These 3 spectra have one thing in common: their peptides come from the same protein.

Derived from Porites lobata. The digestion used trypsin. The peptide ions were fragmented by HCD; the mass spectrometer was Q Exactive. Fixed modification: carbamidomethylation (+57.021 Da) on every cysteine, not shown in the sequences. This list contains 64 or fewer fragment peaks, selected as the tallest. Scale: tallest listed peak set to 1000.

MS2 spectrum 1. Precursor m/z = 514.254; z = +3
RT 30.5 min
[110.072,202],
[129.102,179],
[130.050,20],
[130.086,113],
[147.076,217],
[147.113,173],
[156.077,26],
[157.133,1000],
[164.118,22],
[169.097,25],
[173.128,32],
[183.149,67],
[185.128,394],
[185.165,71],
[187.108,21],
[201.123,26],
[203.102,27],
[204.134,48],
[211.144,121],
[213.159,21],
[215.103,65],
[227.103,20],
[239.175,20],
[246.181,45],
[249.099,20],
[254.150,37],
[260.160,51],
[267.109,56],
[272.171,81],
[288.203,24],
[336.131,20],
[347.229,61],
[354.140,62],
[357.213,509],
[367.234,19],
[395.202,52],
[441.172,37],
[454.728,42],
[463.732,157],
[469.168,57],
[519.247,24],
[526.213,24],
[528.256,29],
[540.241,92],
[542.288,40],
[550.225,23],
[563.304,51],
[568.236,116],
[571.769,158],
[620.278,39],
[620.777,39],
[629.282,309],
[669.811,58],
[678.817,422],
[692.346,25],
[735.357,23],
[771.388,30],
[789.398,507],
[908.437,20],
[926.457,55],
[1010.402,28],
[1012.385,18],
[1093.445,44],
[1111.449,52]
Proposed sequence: ALVDSEHPESETVK (0.99)
Annotation: 147.113 is y1; 246.181 is y2; 347.229 is y3; 563.304 is y5; 692.346 is y6; 789.398 is y7; 395.202 is y7^2; 926.457 is y8; 463.732 is y8^2; 528.256 is y9^2; 571.769 is y10^2; 629.282 is y11^2; 678.817 is y12^2; 735.357 is y13^2; 185.128 is b2; 129.102 is y1-H2O; 130.086 is y1-NH3; 771.388 is y7-H2O; 454.728 is y8-H2O^2; 519.247 is y9-H2O^2; 620.278 is y11-H2O^2; 669.811 is y12-H2O^2; 157.133 is a2; 173.128 is internal TV-CO; 185.165 is internal LV-CO; 187.108 is internal VD-CO; 201.123 is internal TV; 213.159 is internal LV; 215.103 is internal VD; 227.103 is internal PE; 249.099 is internal EH-H2O; 267.109 is internal EH; 336.131 is internal SEH-H2O; 354.140 is internal SEH; 469.168 is internal DSEH; 110.072 is immonium H; 620.777 is y11-H2O^2 isotope

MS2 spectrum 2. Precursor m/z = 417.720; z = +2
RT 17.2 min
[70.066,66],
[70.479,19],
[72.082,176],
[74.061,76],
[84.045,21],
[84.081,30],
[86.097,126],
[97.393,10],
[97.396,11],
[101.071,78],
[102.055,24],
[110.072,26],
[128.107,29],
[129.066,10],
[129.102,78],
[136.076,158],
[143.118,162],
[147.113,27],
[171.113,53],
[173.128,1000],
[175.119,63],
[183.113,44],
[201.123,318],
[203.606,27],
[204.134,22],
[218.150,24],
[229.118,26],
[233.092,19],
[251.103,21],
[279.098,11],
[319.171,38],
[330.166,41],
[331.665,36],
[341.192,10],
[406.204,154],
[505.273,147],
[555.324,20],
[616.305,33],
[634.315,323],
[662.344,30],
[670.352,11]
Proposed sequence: TVEVSGSR (0.99)
Annotation: 175.119 is y1; 319.171 is y3; 406.204 is y4; 203.606 is y4^2; 505.273 is y5; 634.315 is y6; 201.123 is b2; 330.166 is b3; 616.305 is y6-H2O; 183.113 is b2-H2O; 74.061 is a1; 173.128 is a2; 229.118 is internal VE; 72.082 is immonium V; 84.045 is immonium E-H2O; 102.055 is immonium E

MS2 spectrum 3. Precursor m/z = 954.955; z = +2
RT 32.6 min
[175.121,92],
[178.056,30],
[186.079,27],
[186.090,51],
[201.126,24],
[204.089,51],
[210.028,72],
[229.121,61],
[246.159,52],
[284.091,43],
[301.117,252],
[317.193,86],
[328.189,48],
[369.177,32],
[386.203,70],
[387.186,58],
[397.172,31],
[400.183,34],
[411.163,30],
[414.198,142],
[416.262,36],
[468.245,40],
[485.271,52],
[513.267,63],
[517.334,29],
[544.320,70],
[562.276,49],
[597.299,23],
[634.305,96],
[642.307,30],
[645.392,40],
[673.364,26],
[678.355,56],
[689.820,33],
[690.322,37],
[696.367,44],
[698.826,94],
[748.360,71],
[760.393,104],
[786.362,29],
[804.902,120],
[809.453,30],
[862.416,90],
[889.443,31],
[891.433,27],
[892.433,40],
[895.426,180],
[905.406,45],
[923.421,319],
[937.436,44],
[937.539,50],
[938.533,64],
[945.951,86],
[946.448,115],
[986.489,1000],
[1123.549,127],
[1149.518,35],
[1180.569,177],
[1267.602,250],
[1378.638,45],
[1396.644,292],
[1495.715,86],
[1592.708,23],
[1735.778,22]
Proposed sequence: GQDLVESGHPESEQVAAR (0.99)
Annotation: 175.121 is y1; 246.159 is y2; 317.193 is y3; 416.262 is y4; 544.320 is y5; 673.364 is y6; 760.393 is y7; 889.443 is y8; 986.489 is y9; 1123.549 is y10; 562.276 is y10^2; 1180.569 is y11; 1267.602 is y12; 634.305 is y12^2; 1396.644 is y13; 698.826 is y13^2; 1495.715 is y14; 748.360 is y14^2; 804.902 is y15^2; 862.416 is y16^2; 186.090 is b2; 301.117 is b3; 414.198 is b4; 513.267 is b5; 642.307 is b6; 786.362 is b8; 923.421 is b9; 1149.518 is b11; 1592.708 is b15; 1378.638 is y13-H2O; 689.820 is y13-H2O^2; 284.091 is b3-NH3; 397.172 is b4-NH3; 905.406 is b9-H2O; 386.203 is a4; 485.271 is a5; 895.426 is a9; 945.951 is prec-H2O^2; 946.448 is prec-NH3^2; 328.189 is internal DLV; 411.163 is internal ESGH; 690.322 is y13-H2O^2 isotope

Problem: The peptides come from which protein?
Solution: Calponin-homology (CH) domain-containing protein (PLOB_00033707, A0ABN8P0T3).